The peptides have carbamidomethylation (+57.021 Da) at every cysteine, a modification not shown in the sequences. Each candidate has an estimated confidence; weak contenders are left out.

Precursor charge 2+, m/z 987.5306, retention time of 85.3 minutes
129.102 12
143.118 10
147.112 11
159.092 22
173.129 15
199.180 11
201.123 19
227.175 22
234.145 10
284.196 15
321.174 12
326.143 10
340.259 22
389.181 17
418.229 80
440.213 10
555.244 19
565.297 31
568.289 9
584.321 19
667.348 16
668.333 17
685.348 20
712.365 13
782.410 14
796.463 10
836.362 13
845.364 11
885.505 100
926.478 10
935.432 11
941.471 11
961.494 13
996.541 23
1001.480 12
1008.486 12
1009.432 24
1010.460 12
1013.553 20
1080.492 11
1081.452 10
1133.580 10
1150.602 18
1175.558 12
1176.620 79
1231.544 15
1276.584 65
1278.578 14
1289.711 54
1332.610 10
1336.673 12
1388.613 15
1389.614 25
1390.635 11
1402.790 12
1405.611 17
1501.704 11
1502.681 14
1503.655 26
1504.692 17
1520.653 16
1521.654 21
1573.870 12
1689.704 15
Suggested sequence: SLAEGNLLYQPQLDTLKA
Reliability: 90%
Modifications: none | Theoretical neutral mass: 1973.0470 Da | Precursor mass error: -0.2 ppm | Matched intensity: 35% | Bond coverage: 7 of 17 | Protein match: Vacuolar protein sorting-associated protein 37B (VPS37B, Q9H9H4) | Organism: Homo sapiens | Peptide ends: one end was not made by the enzyme | Order taken from the database: S1-L2, A3-E4, G5-N6, P11-A18
Matched peaks: y8 (885.505), y10 (1176.620), y11 (1289.711), y9-NH3 (996.541), b7 (685.348), y9 (1013.553), b6-NH3 (555.244), b2 (201.123), b7-NH3 (668.333), internal-YQP (389.181), b7-H2O (667.348), a2 (173.129), b9 (961.494), y14 (1573.870), y12 (1402.790), b5-H2O (440.213)

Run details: Taxonomy: Homo sapiens. Sample conditions: strain: IM-9; material: cells; genotype: overexpression of HA-PTTG1; treatment: anti-HA immunoprecipitation (bait HA-PTTG1); extract: anti-HA agarose immunoprecipitate, SDS-PAGE gel bands. The proteins had been digested by trypsin. MS/MS on LTQ Orbitrap, fragmentation by HCD.